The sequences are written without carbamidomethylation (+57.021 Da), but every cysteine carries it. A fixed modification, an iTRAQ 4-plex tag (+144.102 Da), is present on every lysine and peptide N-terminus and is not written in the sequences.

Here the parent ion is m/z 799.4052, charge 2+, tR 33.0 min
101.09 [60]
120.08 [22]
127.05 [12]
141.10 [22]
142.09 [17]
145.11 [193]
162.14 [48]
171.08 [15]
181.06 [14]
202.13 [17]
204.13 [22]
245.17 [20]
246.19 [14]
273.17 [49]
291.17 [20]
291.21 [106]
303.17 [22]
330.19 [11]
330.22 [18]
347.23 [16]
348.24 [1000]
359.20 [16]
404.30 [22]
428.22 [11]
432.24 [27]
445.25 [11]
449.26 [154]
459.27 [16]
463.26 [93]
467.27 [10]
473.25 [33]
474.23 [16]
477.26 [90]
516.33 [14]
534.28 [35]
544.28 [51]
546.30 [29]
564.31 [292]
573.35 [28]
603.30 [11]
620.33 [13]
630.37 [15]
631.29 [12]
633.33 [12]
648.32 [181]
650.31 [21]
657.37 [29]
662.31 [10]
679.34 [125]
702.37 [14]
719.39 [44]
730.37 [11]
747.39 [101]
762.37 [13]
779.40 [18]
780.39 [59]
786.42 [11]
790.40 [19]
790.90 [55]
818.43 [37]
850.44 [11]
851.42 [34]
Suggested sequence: QGFGNVATN[+0.9840]TDGK (secure)
Chemical formula: C62[13C]6H108N18[15N]2O24; Matched intensity: 80%; Backbone bonds with an ion: 12 of 12; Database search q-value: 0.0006; Protein's organism: Homo sapiens; Neutral mass: 1596.796 Da; Order not shown by the fragments: none
Peak assignments:
- y1 +K, 291.21
- y2 +G, 348.24
- y3 +D, 463.26
- y4 +T, 564.31
- y5 +N[+0.9840], 679.34
- y6 +T, 780.39
- y7 +A, 851.42
- b1 +Q, 273.17
- b2 +G, 330.19
- b3 +F, 477.26
- b4 +G, 534.28
- b5 +N, 648.32
- b6 +V, 747.39
- b7 +A, 818.43
- y2-H2O, 330.22
- y3-H2O, 445.25
- y4-H2O, 546.30
- y5-NH3, 662.31
- y6-H2O, 762.37
- b5-NH3, 631.29
- a1, 245.17
- a3, 449.26
- a5, 620.33
- a6, 719.39
- precursor-H2O^2+, 790.40
- precursor-NH3^2+, 790.90
- F immonium, 120.08
- tag ion, 145.11

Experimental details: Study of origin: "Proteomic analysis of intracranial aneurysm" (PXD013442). Organism(s): Homo sapiens. Sample conditions: material: brain vessel tissue; groups in itraq mix: control and three intracranial aneurysm subgroups (pooled). The protein sample was treated with trypsin for digestion. MS/MS on LTQ Orbitrap, fragmentation by HCD.